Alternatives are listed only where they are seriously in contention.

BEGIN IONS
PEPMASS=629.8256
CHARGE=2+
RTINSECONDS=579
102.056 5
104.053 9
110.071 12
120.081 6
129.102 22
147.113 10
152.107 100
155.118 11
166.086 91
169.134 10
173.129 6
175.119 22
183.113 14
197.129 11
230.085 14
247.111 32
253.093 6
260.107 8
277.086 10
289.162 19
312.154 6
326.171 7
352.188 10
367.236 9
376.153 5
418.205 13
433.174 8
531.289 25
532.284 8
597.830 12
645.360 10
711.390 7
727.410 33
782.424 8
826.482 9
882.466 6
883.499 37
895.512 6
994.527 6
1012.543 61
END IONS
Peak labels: 175.12 y1; 289.16 y2; 418.21 y3; 531.29 y4; 727.41 y5; 826.48 y6; 883.50 y7; 1012.54 y8; 247.11 b2; 376.15 b3; 433.17 b4; 994.53 y8-18; 183.11 b2-64; 312.15 b3-64; 597.83 precursor-64(2+); 102.06 imm E; 104.05 imm M
Ranking:
#1 VM(ox)EGVK(cr)LENR, high
Elemental formula: C53H91N15O18S
Calculated mass: 1257.6387 Da
Precursor mass error: -1.6 ppm
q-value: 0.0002
Measured neutral mass: 1257.637 Da
Order not shown by the fragments: V1-M2

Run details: The sample material stems from Escherichia coli. Sample conditions: material: whole-cell protein; genotype: wild type; extract: crotonyl-lysine peptide enrichment. The peptides come from proteins digested with trypsin. Fragmentation: HCD; instrument: Q Exactive.